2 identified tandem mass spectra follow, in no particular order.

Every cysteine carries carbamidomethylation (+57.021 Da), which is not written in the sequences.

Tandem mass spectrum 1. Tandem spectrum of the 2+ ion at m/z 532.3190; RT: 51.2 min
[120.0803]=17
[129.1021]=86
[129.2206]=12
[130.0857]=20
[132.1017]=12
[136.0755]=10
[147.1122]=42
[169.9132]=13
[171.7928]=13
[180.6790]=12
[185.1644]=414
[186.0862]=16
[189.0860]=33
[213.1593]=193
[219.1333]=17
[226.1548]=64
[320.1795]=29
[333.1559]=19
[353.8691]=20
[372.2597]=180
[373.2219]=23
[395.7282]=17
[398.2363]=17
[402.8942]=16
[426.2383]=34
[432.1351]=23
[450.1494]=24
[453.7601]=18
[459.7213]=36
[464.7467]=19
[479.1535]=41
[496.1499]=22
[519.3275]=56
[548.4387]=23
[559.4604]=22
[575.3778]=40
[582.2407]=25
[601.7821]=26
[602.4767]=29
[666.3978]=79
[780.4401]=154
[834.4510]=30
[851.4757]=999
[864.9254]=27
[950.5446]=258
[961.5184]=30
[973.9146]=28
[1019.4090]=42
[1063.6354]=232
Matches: {"LVANFFPKK": "99%"}
Modified residues: none
Intensity explained: 75%
Neutral mass: 1062.623 Da
Order not fixed by the main ion series: P7-K8
Identified fragments: {"147.1122": "y1", "372.2597": "y3", "519.3275": "y4", "666.3978": "y5", "780.4401": "y6", "851.4757": "y7", "426.2383": "y7^2", "950.5446": "y8", "213.1593": "b2", "398.2363": "b4", "129.1021": "y1-18", "130.0857": "y1-17", "834.4510": "y7-17", "185.1644": "a2", "186.0862": "internal AN", "226.1548": "internal PK", "333.1559": "internal ANF", "373.2219": "internal FPK", "120.0803": "Imm-F"}

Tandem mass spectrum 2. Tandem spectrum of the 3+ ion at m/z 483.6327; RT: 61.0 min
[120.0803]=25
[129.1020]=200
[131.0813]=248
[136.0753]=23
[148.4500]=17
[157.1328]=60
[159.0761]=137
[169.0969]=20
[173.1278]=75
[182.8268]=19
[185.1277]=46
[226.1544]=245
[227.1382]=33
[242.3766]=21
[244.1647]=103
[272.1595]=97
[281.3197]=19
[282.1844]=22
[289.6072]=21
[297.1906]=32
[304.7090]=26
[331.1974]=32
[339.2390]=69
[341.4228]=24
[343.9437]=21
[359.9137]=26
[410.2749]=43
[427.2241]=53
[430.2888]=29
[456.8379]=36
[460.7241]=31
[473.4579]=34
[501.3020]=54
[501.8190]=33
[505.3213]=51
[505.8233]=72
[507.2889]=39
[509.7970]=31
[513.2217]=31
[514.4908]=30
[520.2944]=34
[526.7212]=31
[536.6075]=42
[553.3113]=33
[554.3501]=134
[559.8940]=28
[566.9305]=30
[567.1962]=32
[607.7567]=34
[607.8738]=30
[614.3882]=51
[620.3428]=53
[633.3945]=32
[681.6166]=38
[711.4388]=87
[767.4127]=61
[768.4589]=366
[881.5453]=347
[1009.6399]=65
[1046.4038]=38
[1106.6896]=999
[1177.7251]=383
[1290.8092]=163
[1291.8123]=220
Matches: {"SALAPKIGPLGLSPK": "99%"}
Modified residues: none
Intensity explained: 75%
Neutral mass: 1447.876 Da
Order not fixed by the main ion series: S1-A2, G11-L12, P14-K15
Identified fragments: {"244.1647": "y2", "331.1974": "y3", "501.3020": "y5", "614.3882": "y6", "711.4388": "y7", "768.4589": "y8", "881.5453": "y9", "1009.6399": "y10", "505.3213": "y10^2", "1106.6896": "y11", "1177.7251": "y12", "1290.8092": "y13", "159.0761": "b2", "272.1595": "b3", "129.1020": "y1-18", "226.1544": "y2-18", "227.1382": "y2-17", "131.0813": "a2", "157.1328": "internal AL-28", "169.0969": "internal AP", "185.1277": "internal AL", "297.1906": "internal APK", "339.2390": "internal PKI", "410.2749": "internal LAPK", "1291.8123": "y13 13C"}

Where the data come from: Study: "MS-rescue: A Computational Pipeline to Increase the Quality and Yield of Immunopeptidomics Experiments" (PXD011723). The sample was taken from Homo sapiens. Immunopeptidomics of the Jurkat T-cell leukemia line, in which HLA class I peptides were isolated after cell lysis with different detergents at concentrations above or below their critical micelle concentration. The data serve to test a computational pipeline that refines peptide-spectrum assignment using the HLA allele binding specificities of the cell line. Take into account that no protease digestion was applied to these peptides. Which instrument? Orbitrap Fusion Lumos.